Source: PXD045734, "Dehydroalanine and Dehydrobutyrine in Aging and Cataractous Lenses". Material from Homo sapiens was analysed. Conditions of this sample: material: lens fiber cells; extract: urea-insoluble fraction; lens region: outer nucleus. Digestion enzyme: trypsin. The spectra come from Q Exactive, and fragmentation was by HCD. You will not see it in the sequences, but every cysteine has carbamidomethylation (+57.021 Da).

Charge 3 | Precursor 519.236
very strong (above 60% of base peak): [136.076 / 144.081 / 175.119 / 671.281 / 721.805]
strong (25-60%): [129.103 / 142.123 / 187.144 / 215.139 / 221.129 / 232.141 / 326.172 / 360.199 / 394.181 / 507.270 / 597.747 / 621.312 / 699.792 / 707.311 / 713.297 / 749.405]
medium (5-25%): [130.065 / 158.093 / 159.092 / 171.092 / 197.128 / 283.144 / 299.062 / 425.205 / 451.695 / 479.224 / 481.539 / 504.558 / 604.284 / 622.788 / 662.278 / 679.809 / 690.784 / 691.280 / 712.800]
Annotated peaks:
175.119 → y1 +R
232.141 → y2 +G
360.199 → y3 +Q
507.270 → y4 +F
621.312 → y5 +N
749.405 → y6 +K
597.747 → y9(2+) +YE(ca)D
671.281 → y10(2+) +F
721.805 → y11(2+) +T
481.539 → y11(3+)
215.139 → b2 +IT
158.093 → y1-NH3
604.284 → y5-NH3
662.278 → y10-H2O(2+)
712.800 → y11-H2O(2+)
713.297 → y11-NH3(2+)
197.128 → b2-H2O
187.144 → a2
136.076 → Imm-Y
Candidates, best first:
#1 ITFYEDKNFQGR, carrying a calcium ion in place of two protons (+37.947 Da) at an undetermined site (prob. 0.90)
Organism: Homo sapiens
Measured neutral mass: 1554.686 Da